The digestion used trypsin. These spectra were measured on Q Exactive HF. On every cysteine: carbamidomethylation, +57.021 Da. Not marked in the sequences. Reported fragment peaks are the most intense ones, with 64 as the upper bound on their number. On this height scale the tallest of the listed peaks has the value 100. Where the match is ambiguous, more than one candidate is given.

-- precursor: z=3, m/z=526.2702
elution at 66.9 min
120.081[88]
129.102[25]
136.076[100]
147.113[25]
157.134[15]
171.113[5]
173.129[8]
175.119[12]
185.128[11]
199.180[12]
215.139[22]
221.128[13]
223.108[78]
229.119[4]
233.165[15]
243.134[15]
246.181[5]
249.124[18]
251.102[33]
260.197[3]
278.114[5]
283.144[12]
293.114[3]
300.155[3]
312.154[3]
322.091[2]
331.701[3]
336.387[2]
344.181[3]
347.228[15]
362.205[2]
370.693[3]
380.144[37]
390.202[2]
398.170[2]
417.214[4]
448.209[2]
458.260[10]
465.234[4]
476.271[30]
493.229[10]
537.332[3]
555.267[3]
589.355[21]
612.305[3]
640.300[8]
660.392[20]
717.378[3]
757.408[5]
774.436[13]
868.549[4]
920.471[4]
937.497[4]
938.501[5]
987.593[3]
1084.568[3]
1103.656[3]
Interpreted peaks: 147.113 y1 +K | 246.181 y2 +V | 347.228 y3 +T | 476.271 y4 +E | 589.355 y5 +L | 660.392 y6 +A | 774.436 y7 +N | 937.497 y8 +Y | 1084.568 y9 +F | 251.102 b2 +SY | 380.144 b3 +E | 493.229 b4 +I | 640.300 b5 +F | 129.102 y1-H2O | 458.260 y4-H2O | 757.408 y7-NH3 | 920.471 y8-NH3 | 223.108 a2 | 465.234 a4 | 612.305 a5 | 157.134 int. AL-CO | 185.128 int. AL | 215.139 int. EI-CO | 243.134 int. EI | 278.114 int. YN | 293.114 int. YE | 344.181 int. LET | 390.202 int. EIF | 120.081 imm. F | 136.076 imm. Y
Best candidate: SYEIFYNALETVK
Estimated probability: 99%
Modifications: none
Chemical formula: C74H109N15O23
Share of listed intensity explained: 80%
Cleavages seen: 11 of 12
Precursor neutral mass: 1575.789 Da
Residues the ladder does not order: S1-Y2